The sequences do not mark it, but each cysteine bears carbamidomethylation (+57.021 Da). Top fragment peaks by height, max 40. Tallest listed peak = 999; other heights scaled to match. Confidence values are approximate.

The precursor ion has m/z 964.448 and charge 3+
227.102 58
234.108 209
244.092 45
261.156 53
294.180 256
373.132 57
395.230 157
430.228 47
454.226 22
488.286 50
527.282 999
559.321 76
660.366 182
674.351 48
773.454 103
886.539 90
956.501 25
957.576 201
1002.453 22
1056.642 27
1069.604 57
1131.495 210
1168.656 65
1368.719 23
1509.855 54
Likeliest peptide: NEELCKLDEPLEEGDEVAFFPPVTGG
Assignment confidence: highly likely
Not ruled out: none in contention
Modifications: only the fixed ones
Chemical formula: C127H191N29O46S
Calculated monoisotopic mass: 2890.3219 Da
Share of listed intensity explained: 67%
Backbone bonds with an ion: 8 of 25
Source protein: Molybdopterin synthase sulfur carrier subunit (moaD, Q88NB9)
Location: 57-82
Protein's organism: Pseudomonas putida
Precursor neutral mass: 2890.322 Da
Explained peaks:
227.102,int. EP
234.108,y3
244.092,b2
294.180,int. PPV
373.132,b3
395.230,int. PPVT
430.228,y5
527.282,y6
674.351,y7
1002.453,b8
1131.495,b9

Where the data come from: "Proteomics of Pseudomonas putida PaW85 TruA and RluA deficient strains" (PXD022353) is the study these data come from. The specimen is from Pseudomonas putida KT2440. Experimental condition: strain: PaW85 (KT2440 isogenic); material: whole cells; genotype: rluA deletion; medium: M9 glucose + casamino acids; time: mid-log phase. Protease used: trypsin. Data were collected on LTQ Orbitrap XL.